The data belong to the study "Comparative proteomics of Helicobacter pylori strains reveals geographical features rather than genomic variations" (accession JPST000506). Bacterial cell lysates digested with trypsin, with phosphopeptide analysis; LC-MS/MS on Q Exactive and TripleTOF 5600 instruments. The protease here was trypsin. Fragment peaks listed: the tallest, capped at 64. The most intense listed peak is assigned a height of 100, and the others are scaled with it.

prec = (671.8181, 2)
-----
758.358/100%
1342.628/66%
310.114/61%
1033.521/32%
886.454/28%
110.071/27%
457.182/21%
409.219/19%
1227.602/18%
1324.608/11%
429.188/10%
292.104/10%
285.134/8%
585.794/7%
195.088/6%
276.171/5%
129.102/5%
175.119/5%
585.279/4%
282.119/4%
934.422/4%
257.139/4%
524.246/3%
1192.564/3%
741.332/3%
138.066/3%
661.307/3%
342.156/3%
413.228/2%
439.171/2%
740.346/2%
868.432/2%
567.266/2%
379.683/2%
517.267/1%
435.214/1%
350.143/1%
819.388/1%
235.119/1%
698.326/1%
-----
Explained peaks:
- 175.119: y1 +R
- 409.219: y3 +FS
- 524.246: y4 +D
- 661.307: y5 +H
- 758.358: y6 +P
- 379.683: y6 2+
- 886.454: y7 +K
- 1033.521: y8 +F
- 517.267: y8 2+
- 585.794: y9 2+ +H
- 1227.602: y10 +G
- 310.114: b3 +DGH
- 457.182: b4 +F
- 585.279: b5 +K
- 819.388: b7 +PH
- 934.422: b8 +D
- 740.346: y6-H2O
- 741.332: y6-NH3
- 435.214: y7-NH3 2+
- 292.104: b3-H2O
- 439.171: b4-H2O
- 567.266: b5-H2O
- 282.119: a3
- 429.188: a4
- 1342.628: precursor
- 195.088: internal GH
- 235.119: internal PH
- 257.139: internal HF-CO
- 276.171: internal FK
- 285.134: internal HF
- 342.156: internal GHF
- 350.143: internal PHD
- 413.228: internal HFK
- 110.071: Imm-H
Putative peptide: DGHFKPHDFSR
Estimated probability: 99%
PTMs: none
Chemical formula: C60H83N19O17
Calculated monoisotopic mass: 1341.6214 Da
Mass error: +0.2 ppm
Cleavages seen: 9 of 10
Precursor neutral mass: 1341.622 Da